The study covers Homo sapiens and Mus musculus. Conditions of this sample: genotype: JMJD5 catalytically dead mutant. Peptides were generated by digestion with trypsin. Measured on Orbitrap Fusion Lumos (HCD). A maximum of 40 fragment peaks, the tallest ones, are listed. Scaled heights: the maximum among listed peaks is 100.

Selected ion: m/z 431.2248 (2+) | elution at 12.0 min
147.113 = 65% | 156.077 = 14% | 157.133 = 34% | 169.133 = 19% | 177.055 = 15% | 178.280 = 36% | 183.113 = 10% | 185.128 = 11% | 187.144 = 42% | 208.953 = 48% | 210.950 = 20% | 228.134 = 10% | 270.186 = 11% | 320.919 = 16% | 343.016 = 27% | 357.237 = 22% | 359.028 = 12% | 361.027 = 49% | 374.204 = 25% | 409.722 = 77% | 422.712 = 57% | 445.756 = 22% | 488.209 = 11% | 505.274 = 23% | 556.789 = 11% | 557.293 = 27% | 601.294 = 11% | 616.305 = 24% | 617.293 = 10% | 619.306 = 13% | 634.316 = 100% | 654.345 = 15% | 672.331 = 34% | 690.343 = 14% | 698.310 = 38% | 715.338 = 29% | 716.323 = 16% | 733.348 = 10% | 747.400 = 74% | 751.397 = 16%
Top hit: (carb)-ALERSDK
Assignment confidence: 0.80
Peak assignments:
- y5, 634.32
- y6, 747.40
- y1, 147.11
- p-NH3 2+, 422.71
- b6-NH3, 698.31
- b6, 715.34
- y6 2+, 374.20
- y5-H2O, 616.31
- y4, 505.27
- int. ERSD, 488.21
- b2, 228.13
- y5-NH3, 617.29